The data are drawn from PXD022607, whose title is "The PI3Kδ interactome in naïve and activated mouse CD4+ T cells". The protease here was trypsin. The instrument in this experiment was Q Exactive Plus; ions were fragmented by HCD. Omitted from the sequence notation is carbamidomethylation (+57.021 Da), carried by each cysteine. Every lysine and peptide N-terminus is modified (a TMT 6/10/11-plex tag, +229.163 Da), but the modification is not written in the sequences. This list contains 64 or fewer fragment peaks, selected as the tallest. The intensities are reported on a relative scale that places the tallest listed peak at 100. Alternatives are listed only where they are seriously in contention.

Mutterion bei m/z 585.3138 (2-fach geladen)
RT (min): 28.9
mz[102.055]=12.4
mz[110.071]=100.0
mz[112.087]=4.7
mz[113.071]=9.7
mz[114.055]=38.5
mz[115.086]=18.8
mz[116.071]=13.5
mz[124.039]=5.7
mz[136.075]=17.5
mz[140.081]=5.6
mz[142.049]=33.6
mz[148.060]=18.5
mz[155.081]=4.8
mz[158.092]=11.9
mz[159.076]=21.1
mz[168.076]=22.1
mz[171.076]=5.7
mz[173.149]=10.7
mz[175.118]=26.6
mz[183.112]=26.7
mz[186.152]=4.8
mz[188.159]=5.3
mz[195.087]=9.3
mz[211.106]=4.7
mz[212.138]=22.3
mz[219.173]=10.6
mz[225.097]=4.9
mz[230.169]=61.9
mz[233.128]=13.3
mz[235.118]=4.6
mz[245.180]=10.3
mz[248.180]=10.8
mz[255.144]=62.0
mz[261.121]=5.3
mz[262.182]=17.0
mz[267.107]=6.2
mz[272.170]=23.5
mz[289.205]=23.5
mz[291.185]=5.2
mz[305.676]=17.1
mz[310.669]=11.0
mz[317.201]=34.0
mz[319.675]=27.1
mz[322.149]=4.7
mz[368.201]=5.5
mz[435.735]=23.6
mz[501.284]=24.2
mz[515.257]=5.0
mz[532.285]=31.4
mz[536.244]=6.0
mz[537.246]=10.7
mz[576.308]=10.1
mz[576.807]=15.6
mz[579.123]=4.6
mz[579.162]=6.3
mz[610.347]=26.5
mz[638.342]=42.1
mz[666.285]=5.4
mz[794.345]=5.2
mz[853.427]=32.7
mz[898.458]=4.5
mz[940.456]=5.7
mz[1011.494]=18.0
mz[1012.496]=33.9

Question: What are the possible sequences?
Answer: SPSHPYPR [95%]

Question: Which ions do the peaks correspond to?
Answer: 110.071 [imm(H)], 112.087 [imm(R-NH3)], 136.075 [imm(Y)], 158.092 [y1-NH3], 175.118 [y1], 225.097 [SH internal], 230.169 [intact tag], 233.128 [PY-CO internal], 235.118 [HP internal], 255.144 [y2-NH3], 261.121 [PY internal], 272.170 [y2], 289.205 [a1], 310.669 [b4-H2O^2], 317.201 [b1], 319.675 [b4^2], 322.149 [PSH internal], 368.201 [b5^2], 501.284 [b3], 515.257 [y4-NH3], 532.285 [y4], 576.308 [parent-H2O^2], 610.347 [a4], 638.342 [b4], 853.427 [y7], 898.458 [b6]

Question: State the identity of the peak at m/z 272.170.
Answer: The ion at m/z 272.170 is y2, corresponding to the last 2 residues (PR), charge 1+.

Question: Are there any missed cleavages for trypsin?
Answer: Zero missed sites.